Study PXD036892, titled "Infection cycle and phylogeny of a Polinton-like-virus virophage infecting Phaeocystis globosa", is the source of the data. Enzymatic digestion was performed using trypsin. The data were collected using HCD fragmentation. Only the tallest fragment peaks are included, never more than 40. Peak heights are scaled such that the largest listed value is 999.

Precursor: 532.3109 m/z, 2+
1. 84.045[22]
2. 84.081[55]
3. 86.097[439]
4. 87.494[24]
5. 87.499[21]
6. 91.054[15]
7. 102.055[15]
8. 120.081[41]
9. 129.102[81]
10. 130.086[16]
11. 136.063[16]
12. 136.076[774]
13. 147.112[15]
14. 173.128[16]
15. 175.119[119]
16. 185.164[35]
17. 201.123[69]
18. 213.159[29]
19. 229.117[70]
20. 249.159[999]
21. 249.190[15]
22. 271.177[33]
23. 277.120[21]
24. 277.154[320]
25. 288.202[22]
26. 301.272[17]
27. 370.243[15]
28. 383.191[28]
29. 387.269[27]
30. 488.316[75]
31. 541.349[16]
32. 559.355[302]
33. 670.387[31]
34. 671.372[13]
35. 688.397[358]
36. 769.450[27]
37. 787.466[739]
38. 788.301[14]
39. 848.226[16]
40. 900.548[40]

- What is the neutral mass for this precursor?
  Multiplying (m/z − 1.00728) by 2 gives a neutral mass of 1062.607 Da.

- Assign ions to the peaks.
  175.119: y1 +R
288.202: y2 +L
387.269: y3 +V
488.316: y4 +T
559.355: y5 +A
688.397: y6 +E
787.466: y7 +V
900.548: y8 +I
277.154: b2 +YI
271.177: y2-NH3
370.243: y3-NH3
541.349: y5-H2O
670.387: y6-H2O
671.372: y6-NH3
769.450: y7-H2O
249.159: a2
173.128: TV-CO internal
185.164: IV-CO internal
201.123: TV internal
213.159: IV internal
229.117: VE internal
84.045: E-H2O immonium
86.097: L/I immonium
102.055: E immonium
136.076: Y immonium

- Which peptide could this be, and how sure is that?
  YIVEATVLR
Confidence: high
Close rivals: none

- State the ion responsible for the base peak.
  At m/z 249.159: a2, corresponding to the first 2 residues (YI), charge 1+, minus CO.

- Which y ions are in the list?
  y1, y2, y3, y4, y5, y6, y7 and y8.

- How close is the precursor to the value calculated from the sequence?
  The calculated m/z equals 532.3109; accordingly, the error equals -0.1 ppm.

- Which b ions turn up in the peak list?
  b2.